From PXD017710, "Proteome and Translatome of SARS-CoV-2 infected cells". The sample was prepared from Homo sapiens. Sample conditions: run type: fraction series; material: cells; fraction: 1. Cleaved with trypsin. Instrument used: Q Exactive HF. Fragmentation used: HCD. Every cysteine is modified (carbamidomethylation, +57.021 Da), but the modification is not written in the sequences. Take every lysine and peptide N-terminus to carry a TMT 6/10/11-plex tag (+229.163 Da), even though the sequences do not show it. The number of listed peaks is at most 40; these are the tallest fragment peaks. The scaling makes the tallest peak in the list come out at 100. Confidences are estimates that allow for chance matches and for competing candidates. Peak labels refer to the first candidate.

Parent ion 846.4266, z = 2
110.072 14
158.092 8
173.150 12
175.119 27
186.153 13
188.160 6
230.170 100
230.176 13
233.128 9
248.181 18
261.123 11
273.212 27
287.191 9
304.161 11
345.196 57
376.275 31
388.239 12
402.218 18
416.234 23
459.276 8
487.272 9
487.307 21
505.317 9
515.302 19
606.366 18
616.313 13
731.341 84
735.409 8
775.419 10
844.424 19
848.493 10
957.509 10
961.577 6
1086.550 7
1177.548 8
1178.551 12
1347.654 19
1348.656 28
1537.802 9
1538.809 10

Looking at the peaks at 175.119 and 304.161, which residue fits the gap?
A residue mass of 129.043, that of glutamate (E), matches the observed gap of 129.042.

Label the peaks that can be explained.
- 175.119: y(1) +R
- 304.161: y(2) +E
- 1177.548: y(9)
- 1347.654: y(11) +GI
- 345.196: b(1) +N(+0.98)
- 402.218: b(2) +G
- 515.302: b(3) +I
- 775.419: b(5) +PY
- 158.092: y(1)-17
- 487.307: a(3)
- 616.313: internal PYLNQ
- 230.170: intact tag
- 1348.656: y(11) iso1

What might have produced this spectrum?
1. N(+0.98)GIPYLNQEEER [0.99]

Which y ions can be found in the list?
y1, y2, y9 and y11.

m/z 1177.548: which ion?
The peak at m/z 1177.548 belongs to y(9), i.e. the last 9 residues (PYLNQEEER), charge 1+.

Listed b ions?
b1, b2, b3 and b5.